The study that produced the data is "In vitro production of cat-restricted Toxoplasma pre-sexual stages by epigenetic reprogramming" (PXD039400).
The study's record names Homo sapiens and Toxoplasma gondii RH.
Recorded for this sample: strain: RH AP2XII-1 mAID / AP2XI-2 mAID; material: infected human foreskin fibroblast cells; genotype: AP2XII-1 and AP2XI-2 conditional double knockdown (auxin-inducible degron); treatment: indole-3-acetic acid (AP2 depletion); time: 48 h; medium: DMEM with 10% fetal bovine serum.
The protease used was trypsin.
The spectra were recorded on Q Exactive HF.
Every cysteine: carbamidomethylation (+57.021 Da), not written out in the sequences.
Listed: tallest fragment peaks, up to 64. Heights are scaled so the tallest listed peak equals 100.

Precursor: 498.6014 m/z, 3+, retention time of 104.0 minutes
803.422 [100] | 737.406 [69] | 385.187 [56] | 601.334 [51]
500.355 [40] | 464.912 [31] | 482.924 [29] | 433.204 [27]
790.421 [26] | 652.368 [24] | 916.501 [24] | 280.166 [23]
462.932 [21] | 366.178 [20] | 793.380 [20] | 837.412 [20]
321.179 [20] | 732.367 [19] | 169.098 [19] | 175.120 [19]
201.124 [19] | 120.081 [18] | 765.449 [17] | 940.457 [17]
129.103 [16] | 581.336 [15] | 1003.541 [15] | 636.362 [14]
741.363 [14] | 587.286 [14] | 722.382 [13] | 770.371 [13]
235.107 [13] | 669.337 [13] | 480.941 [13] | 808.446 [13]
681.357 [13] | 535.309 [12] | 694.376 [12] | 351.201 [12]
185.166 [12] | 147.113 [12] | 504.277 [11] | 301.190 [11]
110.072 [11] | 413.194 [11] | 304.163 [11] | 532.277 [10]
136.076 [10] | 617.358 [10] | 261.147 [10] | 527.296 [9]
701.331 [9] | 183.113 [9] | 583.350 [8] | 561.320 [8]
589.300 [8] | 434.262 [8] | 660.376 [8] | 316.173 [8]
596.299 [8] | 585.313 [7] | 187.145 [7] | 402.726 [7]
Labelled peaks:
ion	m/z
y1-H2O	129.103
y1	147.113
a2	201.124
y3	321.179
y4	434.262
y5	535.309
b5	587.286
y6	636.362
b6-NH3	669.337
y7	737.406
y8-H2O	790.421
y8	808.446
y10-H2O	1003.541
Hits:
  EVLMNVATTTISSK (0.99)
Error: +1.1 ppm | Bonds covered: 8 of 13 | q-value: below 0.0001 | Protein match: T-complex protein 1 subunit alpha (BN1205_025520, B9PHJ9) | Location: 144-157 | Protein's organism: Toxoplasma gondii | Order not fixed by the main ion series: E1-N5